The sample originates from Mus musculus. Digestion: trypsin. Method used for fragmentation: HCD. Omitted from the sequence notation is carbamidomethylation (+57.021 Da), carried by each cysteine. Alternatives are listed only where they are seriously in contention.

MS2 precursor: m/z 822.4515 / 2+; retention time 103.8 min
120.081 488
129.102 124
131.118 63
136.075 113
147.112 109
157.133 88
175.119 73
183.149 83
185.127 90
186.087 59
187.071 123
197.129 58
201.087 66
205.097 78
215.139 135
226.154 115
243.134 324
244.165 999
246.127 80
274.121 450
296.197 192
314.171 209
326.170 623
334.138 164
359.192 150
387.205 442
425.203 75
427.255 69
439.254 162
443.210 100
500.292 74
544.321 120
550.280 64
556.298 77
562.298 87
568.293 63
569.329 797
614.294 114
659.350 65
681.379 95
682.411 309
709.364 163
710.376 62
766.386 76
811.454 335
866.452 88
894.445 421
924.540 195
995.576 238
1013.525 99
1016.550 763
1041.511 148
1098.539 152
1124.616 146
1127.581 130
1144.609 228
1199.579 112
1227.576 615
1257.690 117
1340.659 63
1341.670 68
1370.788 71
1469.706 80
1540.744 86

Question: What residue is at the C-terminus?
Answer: The residue is arginine (R).

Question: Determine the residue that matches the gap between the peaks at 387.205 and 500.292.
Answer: A residue mass of 113.084, that of leucine or isoleucine (L/I), matches the observed gap of 113.087.

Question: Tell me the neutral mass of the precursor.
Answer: 1642.888 Da; that is (m/z − 1.00728) times 2.

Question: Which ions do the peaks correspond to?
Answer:
175.119 → y1+
544.321 → y4+
659.350 → y5+
1016.550 → y8+
1144.609 → y9+
1257.690 → y10+
1370.788 → y11+
274.121 → b2+
387.205 → b3+
500.292 → b4+
1127.581 → y9-NH3+
246.127 → a2+
120.081 → imm(F)

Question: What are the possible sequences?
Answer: LCLIQPFIDLQQR (99%)
Further peaks fit a co-eluting peptide: IREYFGQFGEIEAIELPIDPK, charge 3, m/z 822.10; its peaks: y1+ 147.112, y2+ 244.165, y3+ 359.192, b4+ 562.298, y5+ 569.329, y6+ 682.411, b5+ 709.364, b6+ 766.386, y7+ 811.454, b7+ 894.445, y8+ 924.540, y9+ 995.576, b8+ 1041.511, b9+ 1098.539, y10+ 1124.616, b10+ 1227.576, b11+ 1340.659, b12+ 1469.706, b13+ 1540.744